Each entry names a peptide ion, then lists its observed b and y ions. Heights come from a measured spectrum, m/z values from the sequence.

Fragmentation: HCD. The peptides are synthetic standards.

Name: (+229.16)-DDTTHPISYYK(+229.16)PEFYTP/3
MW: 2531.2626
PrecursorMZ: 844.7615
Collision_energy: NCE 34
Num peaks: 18
116.071 430 y1
217.118 220 y2
345.197 260 b1
400.193 719 b5(2+)
448.719 150 b6(2+)
460.224 360 b2
505.261 210 b7(2+)
548.777 210 b8(2+)
561.272 230 b3
630.309 30 b9(2+)
662.319 999 b4
711.841 40 b10(2+)
799.378 959 b5
890.470 190 b11(2+)
1003.517 50 b13(2+)
1077.051 40 b14(2+)
1110.603 70 y7
1158.583 70 b15(2+)

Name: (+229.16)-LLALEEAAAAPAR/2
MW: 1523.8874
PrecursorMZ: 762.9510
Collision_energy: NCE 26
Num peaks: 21
175.119 180 y1
343.209 190 y3
343.254 779 b1
414.246 100 y4
456.338 470 b2
485.283 190 y5
527.375 400 b3
556.320 160 y6
627.357 340 y7
640.460 220 b4
756.400 310 y8
769.502 270 b5
885.442 330 y9
898.545 290 b6
969.582 100 b7
998.527 380 y10
1040.619 170 b8
1069.564 490 y11
1111.656 260 b9
1182.648 999 y12
1350.783 100 b12

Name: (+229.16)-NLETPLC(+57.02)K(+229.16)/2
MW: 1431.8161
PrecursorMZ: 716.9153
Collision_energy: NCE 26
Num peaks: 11
344.213 350 b1
376.276 230 y1
457.297 370 b2
536.306 160 y2
586.340 819 b3
687.387 809 b4
746.443 999 y4
847.491 689 y5
897.524 110 b6
976.534 360 y6
1089.618 310 y7

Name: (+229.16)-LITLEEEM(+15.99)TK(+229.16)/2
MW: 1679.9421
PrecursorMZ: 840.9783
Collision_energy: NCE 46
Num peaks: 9
343.254 999 b1
376.276 529 y1
456.338 430 b2
477.323 150 y2
557.386 360 b3
670.470 120 b4
799.513 190 b5
928.555 100 b6
1057.598 40 b7

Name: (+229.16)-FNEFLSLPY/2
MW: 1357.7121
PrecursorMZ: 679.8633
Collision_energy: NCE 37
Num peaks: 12
182.081 20 y1
279.134 999 y2
377.239 60 b1
392.218 20 y3
491.282 80 b2
592.334 70 y5
620.324 529 b3
739.403 110 y6
767.393 529 b4
880.477 400 b5
967.509 619 b6
1080.593 70 b7

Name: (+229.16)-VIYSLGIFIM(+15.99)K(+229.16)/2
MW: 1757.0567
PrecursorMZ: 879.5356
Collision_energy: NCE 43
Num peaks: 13
329.239 999 b1
376.276 310 y1
442.323 619 b2
523.311 30 y2
605.386 300 b3
636.395 20 y3
692.418 320 b4
783.464 10 y4
805.502 130 b5
862.524 390 b6
975.608 160 b7
1122.676 70 b8
1235.760 20 b9

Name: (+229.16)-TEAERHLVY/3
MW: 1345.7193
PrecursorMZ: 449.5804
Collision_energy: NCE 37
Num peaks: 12
182.081 210 y1
281.150 30 y2
331.218 40 b1
408.722 929 y6(2+)
460.260 140 b2
477.254 999 b6(2+)
531.298 90 b3
533.796 380 b7(2+)
583.330 40 b8(2+)
660.340 180 b4
816.441 260 b5
953.500 30 b6

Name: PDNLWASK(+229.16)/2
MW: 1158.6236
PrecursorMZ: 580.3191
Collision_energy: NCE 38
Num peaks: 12
213.087 350 b2
327.130 999 b3
376.276 460 y1
417.258 20 y5(2+)
440.214 180 b4
463.308 549 y2
534.345 959 y3
697.330 20 b6
720.424 669 y4
833.508 80 y5
947.551 40 y6
1062.578 30 y7

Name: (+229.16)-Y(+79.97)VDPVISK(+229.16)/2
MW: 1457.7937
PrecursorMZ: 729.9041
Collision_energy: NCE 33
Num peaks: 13
376.276 120 y1
463.308 230 y2
473.200 130 b1
572.268 70 b2
576.392 130 y3
675.460 20 y4
687.295 999 b3
772.513 829 y5
883.416 80 b5
887.540 70 y6
986.608 60 y7
996.500 90 b6
1083.532 10 b7

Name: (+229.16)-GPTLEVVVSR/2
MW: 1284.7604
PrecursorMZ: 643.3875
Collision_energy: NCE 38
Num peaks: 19
175.119 929 y1
262.151 190 y2
287.192 639 b1
361.219 130 y3
384.244 20 b2
460.288 110 y4
485.292 190 b3
500.295 30 y9(2+)
559.356 430 y5
598.376 280 b4
688.399 130 y6
727.419 999 b5
801.483 100 y7
826.487 689 b6
902.531 50 y8
925.556 440 b7
999.583 280 y9
1024.624 130 b8
1111.656 150 b9

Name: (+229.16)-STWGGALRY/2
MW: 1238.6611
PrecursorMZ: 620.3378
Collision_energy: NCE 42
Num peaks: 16
182.081 50 y1
317.202 270 b1
338.182 80 y2
418.250 310 b2
451.266 40 y3
522.303 20 y4
529.801 100 b8(2+)
579.325 60 y5
604.329 160 b3
636.346 170 y6
661.351 230 b4
718.372 999 b5
789.409 809 b6
822.426 130 y7
902.493 200 b7
923.473 220 y8

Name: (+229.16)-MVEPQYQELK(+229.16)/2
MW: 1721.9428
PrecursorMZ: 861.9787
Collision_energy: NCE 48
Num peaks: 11
361.211 999 b1
376.276 270 y1
460.279 390 b2
489.360 120 y2
589.322 300 b3
618.402 50 y3
686.374 40 b4
746.461 40 y4
814.433 50 b5
909.524 20 y5
1134.636 10 y7

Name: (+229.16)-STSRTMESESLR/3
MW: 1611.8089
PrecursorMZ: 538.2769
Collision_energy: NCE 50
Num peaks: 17
175.119 999 y1
288.203 90 y2
317.202 210 b1
331.195 90 b4(2+)
375.235 320 y3
381.719 30 b5(2+)
447.239 40 b6(2+)
505.282 180 b3
511.761 180 b7(2+)
555.277 80 b8(2+)
591.310 330 y5
619.798 90 b9(2+)
648.814 20 y11(2+)
663.314 40 b10(2+)
720.352 200 y6
851.393 150 y7
952.440 140 y8